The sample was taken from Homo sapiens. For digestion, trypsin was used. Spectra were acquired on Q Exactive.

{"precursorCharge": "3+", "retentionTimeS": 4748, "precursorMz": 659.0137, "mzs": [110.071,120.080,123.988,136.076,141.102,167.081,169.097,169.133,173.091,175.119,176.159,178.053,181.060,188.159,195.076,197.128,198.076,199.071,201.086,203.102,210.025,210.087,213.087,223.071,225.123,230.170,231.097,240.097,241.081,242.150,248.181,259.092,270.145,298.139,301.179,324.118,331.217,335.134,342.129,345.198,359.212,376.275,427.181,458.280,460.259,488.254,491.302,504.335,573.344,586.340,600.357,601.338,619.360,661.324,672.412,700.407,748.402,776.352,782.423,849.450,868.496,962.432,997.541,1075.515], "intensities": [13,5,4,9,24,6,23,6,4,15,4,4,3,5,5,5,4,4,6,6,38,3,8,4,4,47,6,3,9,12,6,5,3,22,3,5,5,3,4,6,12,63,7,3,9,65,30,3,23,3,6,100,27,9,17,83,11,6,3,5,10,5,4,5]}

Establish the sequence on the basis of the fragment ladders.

Precursor: m/z 659.0137; charge: 3+; neutral mass: 1974.019 Da.

We read the y series from the C-terminus, starting from water plus a proton (19.018):
y1 376.275: +357.257 = K(+229.16)
y2 491.302: +115.027 = D
y3 619.360: +128.058 = Q
y4 748.402: +129.042 = E
y5 849.450: +101.048 = T
Last y ion to whole peptide (MH+): 1125.58 = a gap that this step does not resolve

b series, N-terminal end first, starting from the mass of a proton (1.007):
b1 359.212: +358.205 = E with the terminal +229.16
b2 488.254: +129.042 = E
b3 601.338: +113.084 = L/I
b4 700.407: +99.069 = V
b6 868.496: +168.089 = possibly A + P
b7 997.541: +129.045 = E

Given the precursor mass, the b ion at 997.541 and the y ion at 849.450 break bonds that are 129.04 apart: E

So far the sequence reads [TMT6plex]-EELV{168.089}EETEQDK[TMT6plex], with masses in place of the unread parts. Each L may be isoleucine.

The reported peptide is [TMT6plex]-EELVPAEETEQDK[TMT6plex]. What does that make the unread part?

168.089: PA, 168.090 by calculation
The peptide's calculated mass is 1974.020 Da.

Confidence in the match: confident, 99%
Fragment assignments:
mz,ion
601.338,b3
700.407,b4
488.254,b2
376.275,y1
230.170,tag ion
491.302,y2
619.360,y3
141.102,internal-PA-CO
169.097,internal-PA
573.344,a3
298.139,internal-PAE
672.412,a4
359.212,b1
748.402,y4
868.496,b6
241.081,internal-EE-H2O
460.259,a2
213.087,internal-ET-H2O
427.181,internal-PAEE
231.097,internal-ET
203.102,internal-ET-CO
201.086,internal-AE
169.133,internal-VP-CO
259.092,internal-EE
849.450,y5
331.217,a1
197.128,internal-VP
997.541,b7
173.091,internal-AE-CO
301.179,y3-H2O^2